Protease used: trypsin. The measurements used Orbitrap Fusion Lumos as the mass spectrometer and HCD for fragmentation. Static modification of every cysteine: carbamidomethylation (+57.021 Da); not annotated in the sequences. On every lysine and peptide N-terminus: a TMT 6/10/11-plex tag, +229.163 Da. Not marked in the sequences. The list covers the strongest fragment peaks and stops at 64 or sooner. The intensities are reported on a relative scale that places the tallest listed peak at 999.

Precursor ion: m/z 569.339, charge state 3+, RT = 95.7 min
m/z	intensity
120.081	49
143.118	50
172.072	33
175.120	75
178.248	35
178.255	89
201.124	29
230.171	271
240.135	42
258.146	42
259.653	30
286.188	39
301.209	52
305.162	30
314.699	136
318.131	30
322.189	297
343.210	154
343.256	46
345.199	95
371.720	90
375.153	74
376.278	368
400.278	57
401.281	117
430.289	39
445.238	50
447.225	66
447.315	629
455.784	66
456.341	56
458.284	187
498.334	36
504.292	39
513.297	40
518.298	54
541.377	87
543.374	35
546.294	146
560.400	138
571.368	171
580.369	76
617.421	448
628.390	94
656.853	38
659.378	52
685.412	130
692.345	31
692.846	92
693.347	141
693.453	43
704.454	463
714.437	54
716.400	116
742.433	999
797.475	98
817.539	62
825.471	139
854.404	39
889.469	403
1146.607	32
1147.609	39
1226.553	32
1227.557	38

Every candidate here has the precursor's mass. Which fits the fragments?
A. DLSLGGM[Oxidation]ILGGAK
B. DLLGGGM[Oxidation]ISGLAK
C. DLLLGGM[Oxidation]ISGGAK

Chosen: B (DLLGGGM[Oxidation]ISGLAK).

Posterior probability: 0.99
Annotated peaks:
376.278	y1 +K
447.315	y2 +A
560.400	y3 +L
617.421	y4 +G
704.454	y5 +S
817.539	y6 +I
345.199	b1 +D
458.284	b2 +L
571.368	b3 +L
628.390	b4 +G
685.412	b5 +G
742.433	b6 +G
889.469	b7 +M[Oxidation]
1146.607	b10 +ISG
825.471	b7-CH4SO
430.289	a2
543.374	a3
714.437	a6
172.072	internal GGG
201.124	internal IS
240.135	internal ISG-H2O
258.146	internal ISG
230.171	intact tag
1147.609	b10 isotope